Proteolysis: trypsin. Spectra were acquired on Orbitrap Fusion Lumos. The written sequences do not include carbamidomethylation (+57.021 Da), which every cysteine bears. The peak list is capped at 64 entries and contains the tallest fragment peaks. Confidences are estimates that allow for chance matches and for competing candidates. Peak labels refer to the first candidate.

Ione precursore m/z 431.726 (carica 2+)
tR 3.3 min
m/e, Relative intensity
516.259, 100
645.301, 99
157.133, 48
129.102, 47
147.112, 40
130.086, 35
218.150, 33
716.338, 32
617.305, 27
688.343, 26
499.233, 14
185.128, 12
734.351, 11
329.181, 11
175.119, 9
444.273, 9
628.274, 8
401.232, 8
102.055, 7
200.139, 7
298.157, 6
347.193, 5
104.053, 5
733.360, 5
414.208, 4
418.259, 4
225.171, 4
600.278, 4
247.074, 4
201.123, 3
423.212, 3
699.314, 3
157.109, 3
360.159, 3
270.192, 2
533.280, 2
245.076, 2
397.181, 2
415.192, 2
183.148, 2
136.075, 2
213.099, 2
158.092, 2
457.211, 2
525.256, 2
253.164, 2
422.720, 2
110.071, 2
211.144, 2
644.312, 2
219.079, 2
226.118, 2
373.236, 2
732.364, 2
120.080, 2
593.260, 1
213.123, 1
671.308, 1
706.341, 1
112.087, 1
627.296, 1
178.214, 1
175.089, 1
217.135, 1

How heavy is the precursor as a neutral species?
From (m/z − 1.00728) × 2 we get 861.437 Da.

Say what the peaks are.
[(516.259, "b4"), (645.301, "b5"), (129.102, "y1-H2O"), (147.112, "y1"), (130.086, "y1-NH3"), (218.150, "y2"), (716.338, "b6"), (617.305, "a5"), (688.343, "a6"), (499.233, "b4-NH3"), (329.181, "y3-H2O"), (628.274, "b5-NH3"), (401.232, "b3"), (102.055, "imm. E"), (200.139, "y2-H2O"), (347.193, "y3"), (104.053, "imm. M"), (247.074, "MD internal"), (201.123, "y2-NH3"), (423.212, "p-NH3^2"), (699.314, "b6-NH3"), (360.159, "LMD internal"), (270.192, "b2"), (245.076, "DE internal"), (253.164, "b2-NH3"), (422.720, "p-H2O^2"), (219.079, "MD-CO internal"), (373.236, "a3"), (593.260, "y5"), (706.341, "y6"), (112.087, "imm. R-NH3"), (627.296, "b5-H2O")]

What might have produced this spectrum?
RLMDEAK 0.99

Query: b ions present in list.
b2, b3, b4, b5 and b6.